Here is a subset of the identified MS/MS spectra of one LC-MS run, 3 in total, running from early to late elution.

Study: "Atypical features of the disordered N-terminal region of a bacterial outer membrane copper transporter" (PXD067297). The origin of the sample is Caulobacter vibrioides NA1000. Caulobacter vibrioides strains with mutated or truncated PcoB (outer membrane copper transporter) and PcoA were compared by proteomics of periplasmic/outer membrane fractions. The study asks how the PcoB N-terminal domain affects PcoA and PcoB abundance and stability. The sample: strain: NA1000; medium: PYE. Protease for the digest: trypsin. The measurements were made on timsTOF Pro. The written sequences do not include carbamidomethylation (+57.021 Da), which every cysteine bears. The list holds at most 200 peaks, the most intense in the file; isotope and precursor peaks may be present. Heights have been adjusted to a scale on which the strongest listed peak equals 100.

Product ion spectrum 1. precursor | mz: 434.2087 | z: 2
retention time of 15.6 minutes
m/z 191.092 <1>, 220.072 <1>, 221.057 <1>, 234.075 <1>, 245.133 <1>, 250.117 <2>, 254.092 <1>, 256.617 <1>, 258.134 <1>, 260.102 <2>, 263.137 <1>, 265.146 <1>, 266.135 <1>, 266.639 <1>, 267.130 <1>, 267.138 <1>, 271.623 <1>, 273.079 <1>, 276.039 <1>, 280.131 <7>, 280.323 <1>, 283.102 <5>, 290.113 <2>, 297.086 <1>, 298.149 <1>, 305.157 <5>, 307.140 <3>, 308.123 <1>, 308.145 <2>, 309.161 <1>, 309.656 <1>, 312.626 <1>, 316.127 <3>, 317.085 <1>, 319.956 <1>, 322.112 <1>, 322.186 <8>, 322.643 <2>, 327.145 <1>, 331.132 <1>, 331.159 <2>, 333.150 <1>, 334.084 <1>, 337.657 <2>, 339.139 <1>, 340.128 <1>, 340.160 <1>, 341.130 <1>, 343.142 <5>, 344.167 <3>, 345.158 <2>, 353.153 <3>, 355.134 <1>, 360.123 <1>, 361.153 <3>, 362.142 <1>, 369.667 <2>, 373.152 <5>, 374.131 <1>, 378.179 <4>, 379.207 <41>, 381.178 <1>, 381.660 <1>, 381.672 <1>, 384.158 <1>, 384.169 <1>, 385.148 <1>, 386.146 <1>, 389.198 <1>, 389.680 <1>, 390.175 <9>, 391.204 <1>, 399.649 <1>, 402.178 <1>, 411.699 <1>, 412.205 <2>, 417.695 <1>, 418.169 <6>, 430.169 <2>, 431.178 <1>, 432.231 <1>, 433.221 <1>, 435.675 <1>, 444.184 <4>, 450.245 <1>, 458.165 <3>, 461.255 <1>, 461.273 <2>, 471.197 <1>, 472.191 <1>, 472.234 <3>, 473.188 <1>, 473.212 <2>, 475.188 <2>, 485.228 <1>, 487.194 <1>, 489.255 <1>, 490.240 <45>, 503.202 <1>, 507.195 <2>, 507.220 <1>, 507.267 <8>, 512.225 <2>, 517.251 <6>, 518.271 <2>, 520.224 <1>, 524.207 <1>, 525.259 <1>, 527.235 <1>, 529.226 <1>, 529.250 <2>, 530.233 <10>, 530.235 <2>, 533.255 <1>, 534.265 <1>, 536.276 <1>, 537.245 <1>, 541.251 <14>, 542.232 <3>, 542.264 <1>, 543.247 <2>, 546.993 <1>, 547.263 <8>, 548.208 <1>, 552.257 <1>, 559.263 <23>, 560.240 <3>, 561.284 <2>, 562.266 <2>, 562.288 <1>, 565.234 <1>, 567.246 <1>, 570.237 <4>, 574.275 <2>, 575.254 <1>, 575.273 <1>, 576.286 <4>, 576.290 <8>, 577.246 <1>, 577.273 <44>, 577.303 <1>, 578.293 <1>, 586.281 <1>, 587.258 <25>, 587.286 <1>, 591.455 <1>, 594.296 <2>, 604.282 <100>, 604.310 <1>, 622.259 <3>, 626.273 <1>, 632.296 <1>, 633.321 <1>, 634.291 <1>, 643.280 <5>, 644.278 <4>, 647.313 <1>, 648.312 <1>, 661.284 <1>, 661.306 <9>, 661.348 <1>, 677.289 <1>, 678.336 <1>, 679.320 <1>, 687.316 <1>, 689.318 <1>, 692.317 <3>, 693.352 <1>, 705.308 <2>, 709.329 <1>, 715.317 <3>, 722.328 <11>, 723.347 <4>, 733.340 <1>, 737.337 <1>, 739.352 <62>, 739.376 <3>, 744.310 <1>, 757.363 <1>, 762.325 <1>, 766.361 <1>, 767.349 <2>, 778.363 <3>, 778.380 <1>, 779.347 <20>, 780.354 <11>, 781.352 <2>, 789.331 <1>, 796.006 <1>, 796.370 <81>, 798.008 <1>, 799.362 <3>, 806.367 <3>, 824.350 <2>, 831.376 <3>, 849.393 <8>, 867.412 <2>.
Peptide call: AGYS(-h2o)QGFR
Posterior probability: 90%
Alternative assignments: none close
Theoretical neutral mass: 866.4035 Da; Mass error: -0.8 ppm; Cleavages seen: 6 of 7; From protein: Vitamin B12 receptor (CCNA_01826, A0A0H3C7I0)
Identified fragments: 280.131 is y5-NH3(2+); 290.113 is internal GYS(-h2o); 305.157 is y2-NH3; 322.186 is y2; 343.142 is b4-H2O; 361.153 is b4; 379.207 is y3; 389.680 is y7-H2O(2+); 390.175 is y7-NH3(2+); 402.178 is internal S(-h2o)QGF; 418.169 is internal GYS(-h2o)Q; 471.197 is b5-H2O; 472.191 is b5-NH3; 489.255 is y4-H2O; 490.240 is y4-NH3; 507.267 is y4; 559.263 is y5-NH3; 576.290 is y5; 722.328 is y6-NH3; 739.352 is y6; 778.363 is y7-H2O; 779.347 is y7-NH3; 780.354 is y7-NH3+i; 781.352 is y7-NH3+2i; 796.370 is y7; 867.412 is parent

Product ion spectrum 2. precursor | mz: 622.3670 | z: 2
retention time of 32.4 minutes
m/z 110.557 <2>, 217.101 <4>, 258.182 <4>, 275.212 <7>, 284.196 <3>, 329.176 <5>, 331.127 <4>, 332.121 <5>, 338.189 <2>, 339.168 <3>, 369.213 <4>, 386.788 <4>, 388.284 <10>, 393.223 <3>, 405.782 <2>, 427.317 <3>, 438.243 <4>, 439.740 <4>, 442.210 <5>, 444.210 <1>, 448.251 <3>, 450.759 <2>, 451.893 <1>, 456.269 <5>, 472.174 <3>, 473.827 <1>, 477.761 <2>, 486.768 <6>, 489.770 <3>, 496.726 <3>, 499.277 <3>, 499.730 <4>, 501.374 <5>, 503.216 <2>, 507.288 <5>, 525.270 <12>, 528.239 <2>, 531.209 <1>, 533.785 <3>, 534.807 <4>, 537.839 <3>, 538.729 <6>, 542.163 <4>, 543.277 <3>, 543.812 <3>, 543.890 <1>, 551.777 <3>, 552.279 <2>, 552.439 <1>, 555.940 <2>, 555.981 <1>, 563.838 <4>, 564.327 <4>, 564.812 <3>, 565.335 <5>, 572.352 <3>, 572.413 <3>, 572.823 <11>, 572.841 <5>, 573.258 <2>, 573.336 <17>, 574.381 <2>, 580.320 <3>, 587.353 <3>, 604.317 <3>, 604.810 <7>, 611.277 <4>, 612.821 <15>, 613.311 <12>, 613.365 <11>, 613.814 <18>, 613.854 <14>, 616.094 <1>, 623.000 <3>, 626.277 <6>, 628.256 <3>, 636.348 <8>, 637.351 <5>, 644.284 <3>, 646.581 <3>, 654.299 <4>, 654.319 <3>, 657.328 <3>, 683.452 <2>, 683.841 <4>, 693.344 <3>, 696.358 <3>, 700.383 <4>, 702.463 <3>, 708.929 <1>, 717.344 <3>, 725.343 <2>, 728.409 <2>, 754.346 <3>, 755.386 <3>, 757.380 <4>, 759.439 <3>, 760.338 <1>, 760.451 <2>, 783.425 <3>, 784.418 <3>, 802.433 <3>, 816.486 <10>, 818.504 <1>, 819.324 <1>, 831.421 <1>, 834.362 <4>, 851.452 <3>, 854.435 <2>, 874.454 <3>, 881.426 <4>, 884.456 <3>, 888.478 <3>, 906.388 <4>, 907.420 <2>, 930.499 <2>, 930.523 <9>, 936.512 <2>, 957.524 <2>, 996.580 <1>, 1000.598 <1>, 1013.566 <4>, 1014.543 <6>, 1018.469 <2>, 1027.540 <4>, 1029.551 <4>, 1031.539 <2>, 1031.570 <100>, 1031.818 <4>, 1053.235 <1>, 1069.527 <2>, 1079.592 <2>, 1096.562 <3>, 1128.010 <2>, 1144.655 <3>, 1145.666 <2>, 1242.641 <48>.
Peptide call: VLTNDEAIIKK
Posterior probability: 99%
Alternative assignments: none close
Theoretical neutral mass: 1242.7184 Da; Mass error: +0.9 ppm; Cleavages seen: 8 of 10; From protein: Serine hydroxymethyltransferase (glyA, Q9A8J6)
Identified fragments: 258.182 is y2-NH3; 275.212 is y2; 331.127 is internal TND; 444.210 is internal LTND; 501.374 is y4; 507.288 is y9-H2O(2+); 525.270 is b5-H2O; 543.277 is b5; 564.327 is y10-NH3(2+); 572.413 is y5; 572.823 is y10(2+); 613.365 is parent-H2O(2+); 613.854 is parent-NH3(2+); 654.299 is b6-H2O; 683.452 is y6-H2O; 725.343 is b7-H2O; 816.486 is y7; 930.523 is y8; 1013.566 is y9-H2O; 1014.543 is y9-NH3; 1031.570 is y9; 1144.655 is y10; 1145.666 is y10+i

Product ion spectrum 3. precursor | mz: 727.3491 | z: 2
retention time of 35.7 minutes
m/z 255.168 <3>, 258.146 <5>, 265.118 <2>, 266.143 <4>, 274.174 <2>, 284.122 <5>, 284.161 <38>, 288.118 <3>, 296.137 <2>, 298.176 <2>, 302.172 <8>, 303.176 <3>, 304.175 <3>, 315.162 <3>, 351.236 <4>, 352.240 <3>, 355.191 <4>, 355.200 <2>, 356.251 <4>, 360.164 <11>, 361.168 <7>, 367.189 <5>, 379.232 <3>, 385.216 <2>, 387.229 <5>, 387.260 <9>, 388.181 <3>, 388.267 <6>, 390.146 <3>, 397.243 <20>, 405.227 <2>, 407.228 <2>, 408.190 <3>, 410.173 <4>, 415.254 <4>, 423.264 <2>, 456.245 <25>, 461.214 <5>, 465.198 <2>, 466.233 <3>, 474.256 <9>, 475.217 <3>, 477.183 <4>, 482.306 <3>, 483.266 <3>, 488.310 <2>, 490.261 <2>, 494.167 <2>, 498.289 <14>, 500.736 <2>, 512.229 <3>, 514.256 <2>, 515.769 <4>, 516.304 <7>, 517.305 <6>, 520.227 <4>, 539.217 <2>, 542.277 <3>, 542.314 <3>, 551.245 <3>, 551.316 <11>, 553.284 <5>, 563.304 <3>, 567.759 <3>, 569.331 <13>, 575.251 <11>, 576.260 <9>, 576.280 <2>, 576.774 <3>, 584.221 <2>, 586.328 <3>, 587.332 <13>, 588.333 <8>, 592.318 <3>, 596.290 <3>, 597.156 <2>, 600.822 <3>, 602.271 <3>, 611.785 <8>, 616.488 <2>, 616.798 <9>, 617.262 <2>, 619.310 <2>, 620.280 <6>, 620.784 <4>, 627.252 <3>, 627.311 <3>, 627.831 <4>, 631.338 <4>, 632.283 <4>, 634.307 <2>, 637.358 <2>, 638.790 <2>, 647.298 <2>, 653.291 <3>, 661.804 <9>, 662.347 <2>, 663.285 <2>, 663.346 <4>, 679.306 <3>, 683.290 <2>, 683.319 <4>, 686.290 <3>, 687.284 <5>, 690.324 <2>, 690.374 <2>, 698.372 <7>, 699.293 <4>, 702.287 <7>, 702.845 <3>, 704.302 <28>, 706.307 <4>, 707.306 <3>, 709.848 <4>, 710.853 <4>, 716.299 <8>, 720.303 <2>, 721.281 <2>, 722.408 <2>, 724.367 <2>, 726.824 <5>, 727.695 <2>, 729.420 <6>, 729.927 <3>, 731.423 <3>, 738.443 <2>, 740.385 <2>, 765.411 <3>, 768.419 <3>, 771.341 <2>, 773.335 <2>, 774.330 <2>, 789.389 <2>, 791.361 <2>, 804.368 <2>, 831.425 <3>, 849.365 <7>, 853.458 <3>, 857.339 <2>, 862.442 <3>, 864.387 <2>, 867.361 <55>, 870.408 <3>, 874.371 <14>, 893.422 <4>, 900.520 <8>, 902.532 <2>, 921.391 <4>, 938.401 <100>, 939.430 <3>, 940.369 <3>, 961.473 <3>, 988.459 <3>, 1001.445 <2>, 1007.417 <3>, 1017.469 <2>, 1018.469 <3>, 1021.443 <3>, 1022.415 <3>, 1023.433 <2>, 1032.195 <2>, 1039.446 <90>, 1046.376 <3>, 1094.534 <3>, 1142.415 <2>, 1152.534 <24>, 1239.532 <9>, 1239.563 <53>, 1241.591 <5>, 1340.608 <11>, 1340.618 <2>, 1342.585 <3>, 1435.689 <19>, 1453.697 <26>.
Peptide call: LTSITAYENTHGF
Posterior probability: 99%
Alternative assignments: none close
Theoretical neutral mass: 1452.6885 Da; Mass error: -3.3 ppm; Cleavages seen: 10 of 12; From protein: TonB-dependent receptor (CCNA_02048, A0A0H3C9P0)
Identified fragments: 274.174 is a3; 284.161 is b3-H2O; 296.137 is internal THG; 302.172 is b3; 303.176 is b3+i; 360.164 is y3; 387.260 is a4; 397.243 is b4-H2O; 415.254 is b4; 461.214 is y4; 465.198 is internal TAYE; 488.310 is a5; 498.289 is b5-H2O; 516.304 is b5; 520.227 is y9(2+); 567.759 is y10-H2O(2+); 569.331 is b6-H2O; 575.251 is y5; 576.260 is y5+i; 576.774 is y10(2+); 587.332 is b6; 588.333 is b6+i; 620.280 is y11(2+); 620.784 is y11(2+)+i; 661.804 is y12-H2O(2+); 686.290 is y6-H2O; 687.284 is y6-NH3; 704.302 is y6; 849.365 is y7-H2O; 867.361 is y7; 921.391 is y8-NH3; 938.401 is y8; 1021.443 is y9-H2O; 1022.415 is y9-NH3; 1039.446 is y9; 1094.534 is b10; 1152.534 is y10; 1239.563 is y11; 1340.608 is y12; 1453.697 is parent